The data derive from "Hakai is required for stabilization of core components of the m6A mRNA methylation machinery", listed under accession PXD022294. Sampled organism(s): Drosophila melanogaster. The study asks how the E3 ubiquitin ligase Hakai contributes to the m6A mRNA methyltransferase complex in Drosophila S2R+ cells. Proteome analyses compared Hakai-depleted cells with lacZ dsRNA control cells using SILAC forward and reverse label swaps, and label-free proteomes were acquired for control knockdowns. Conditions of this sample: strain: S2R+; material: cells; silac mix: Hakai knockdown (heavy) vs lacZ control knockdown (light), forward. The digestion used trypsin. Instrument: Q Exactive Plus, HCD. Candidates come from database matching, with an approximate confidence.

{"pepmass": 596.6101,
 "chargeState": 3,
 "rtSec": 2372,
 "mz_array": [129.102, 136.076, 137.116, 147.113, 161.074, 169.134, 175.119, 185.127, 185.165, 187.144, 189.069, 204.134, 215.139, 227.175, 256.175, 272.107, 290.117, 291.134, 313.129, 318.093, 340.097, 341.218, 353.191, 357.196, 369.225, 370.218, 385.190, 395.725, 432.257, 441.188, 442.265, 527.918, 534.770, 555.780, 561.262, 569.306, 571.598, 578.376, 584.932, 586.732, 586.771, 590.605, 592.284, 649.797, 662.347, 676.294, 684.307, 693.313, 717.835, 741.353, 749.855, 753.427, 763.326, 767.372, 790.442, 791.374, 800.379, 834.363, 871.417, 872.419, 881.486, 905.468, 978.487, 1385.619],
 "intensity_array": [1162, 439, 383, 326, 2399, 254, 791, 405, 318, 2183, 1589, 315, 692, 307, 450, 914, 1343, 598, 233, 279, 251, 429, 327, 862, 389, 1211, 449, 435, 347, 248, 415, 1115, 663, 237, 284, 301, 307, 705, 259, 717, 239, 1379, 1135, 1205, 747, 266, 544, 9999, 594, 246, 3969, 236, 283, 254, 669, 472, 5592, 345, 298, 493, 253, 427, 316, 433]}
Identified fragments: 136.076 is imm(Y), 161.074 is a2, 175.119 is y1, 187.144 is TI-CO internal, 189.069 is b2, 215.139 is TI internal, 272.107 is b3-H2O, 290.117 is b3, 318.093 is SDD internal, 385.190 is b4-H2O, 395.725 is y6++, 432.257 is y3, 534.770 is y8++, 590.605 is p-H2O+++, 592.284 is y9++, 649.797 is y10++, 662.347 is y5, 684.307 is y11-H2O++, 693.313 is y11++, 749.855 is y12++, 790.442 is y6, 791.374 is y13-H2O++, 800.379 is y13++, 905.468 is y7, 1385.619 is y11
Peptide matches:
1) GMTISDDYDKTEKER [firm]
Modifications: none
Molecular formula: C73H118N20O30S
Calculated monoisotopic mass: 1786.8043 Da
Cleavages seen: 11 of 14
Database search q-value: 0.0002
Protein: Eukaryotic translation initiation factor 5 (eIF5, Q9VXK6)
Species: Drosophila melanogaster
Neutral mass: 1786.808 Da
Order taken from the database: G1-M2, T11-E12, K13-E14